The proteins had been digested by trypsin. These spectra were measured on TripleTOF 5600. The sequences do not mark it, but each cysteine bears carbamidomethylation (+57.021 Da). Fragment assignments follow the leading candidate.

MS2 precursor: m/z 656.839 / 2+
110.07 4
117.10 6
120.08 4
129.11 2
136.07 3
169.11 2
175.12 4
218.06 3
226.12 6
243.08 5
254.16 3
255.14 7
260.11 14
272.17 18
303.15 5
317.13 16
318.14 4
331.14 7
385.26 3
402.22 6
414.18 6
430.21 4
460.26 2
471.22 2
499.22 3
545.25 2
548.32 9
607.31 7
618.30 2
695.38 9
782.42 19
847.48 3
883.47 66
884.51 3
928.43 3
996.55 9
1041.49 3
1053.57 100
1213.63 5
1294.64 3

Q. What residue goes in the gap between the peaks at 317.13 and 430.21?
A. The difference is 113.08, which corresponds to leucine or isoleucine (L/I), residue mass 113.08.

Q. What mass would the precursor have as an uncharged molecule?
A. Computed: 1311.663 Da. Method: (m/z − 1.00728) × 2.

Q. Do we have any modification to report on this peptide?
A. None to report.

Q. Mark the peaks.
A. y1 +R (175.12); y2 +P (272.17); y3 +I (385.26); y4 +Y (548.32); y5 +F (695.38); y6 +S (782.42); y7 +T (883.47); y8 +I (996.55); y9 +G (1053.57); y10 +C (1213.63); y10++ (607.31); b2 +VC (260.11); b3 +G (317.13); b4 +I (430.21); b6 +TS (618.30); b8 +FY (928.43); b9 +I (1041.49); y2-NH3 (255.14); a4 (402.22); internal CGI (331.14); internal TSFY (499.22); imm(F) (120.08)

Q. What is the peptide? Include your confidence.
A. VCGITSFYIPR
Posterior probability: 99%

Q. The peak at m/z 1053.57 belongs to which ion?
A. At m/z 1053.57 the ion is y9, which denotes the last 9 residues (GITSFYIPR), charge 1+.

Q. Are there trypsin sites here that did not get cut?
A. None present.

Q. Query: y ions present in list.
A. y1, y2, y3, y4, y5, y6, y7, y8, y9 and y10.

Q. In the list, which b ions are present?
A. b2, b3, b4, b6, b8 and b9.